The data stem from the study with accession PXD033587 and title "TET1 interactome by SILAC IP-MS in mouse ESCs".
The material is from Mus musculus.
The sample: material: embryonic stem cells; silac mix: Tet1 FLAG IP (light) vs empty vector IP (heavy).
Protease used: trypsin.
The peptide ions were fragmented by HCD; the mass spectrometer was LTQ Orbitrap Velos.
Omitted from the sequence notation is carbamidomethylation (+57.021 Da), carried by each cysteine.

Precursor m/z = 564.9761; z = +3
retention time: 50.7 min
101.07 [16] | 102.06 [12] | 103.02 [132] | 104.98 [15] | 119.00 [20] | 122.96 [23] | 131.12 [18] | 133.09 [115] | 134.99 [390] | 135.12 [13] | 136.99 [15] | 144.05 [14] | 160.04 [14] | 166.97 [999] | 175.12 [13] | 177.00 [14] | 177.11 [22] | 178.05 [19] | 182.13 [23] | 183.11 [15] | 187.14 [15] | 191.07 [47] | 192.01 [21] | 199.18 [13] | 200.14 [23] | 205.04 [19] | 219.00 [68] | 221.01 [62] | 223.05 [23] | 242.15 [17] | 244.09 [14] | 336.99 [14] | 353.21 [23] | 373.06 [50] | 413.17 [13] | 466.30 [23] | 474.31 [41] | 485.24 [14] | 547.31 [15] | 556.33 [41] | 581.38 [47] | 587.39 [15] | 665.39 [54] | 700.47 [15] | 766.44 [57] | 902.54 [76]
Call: LQNEVETLTAQLAEK(+6) (confidence 80%); another sequence or form (confidence 20%)
Measured neutral mass: 1691.906 Da
Peak annotations:
  101.07 imm(Q)
  102.06 imm(E)
  135.12 y1-H2O
  177.11 y3^2
  242.15 b2
  353.21 y3
  466.30 y4
  485.24 b4
  665.39 y6
  766.44 y7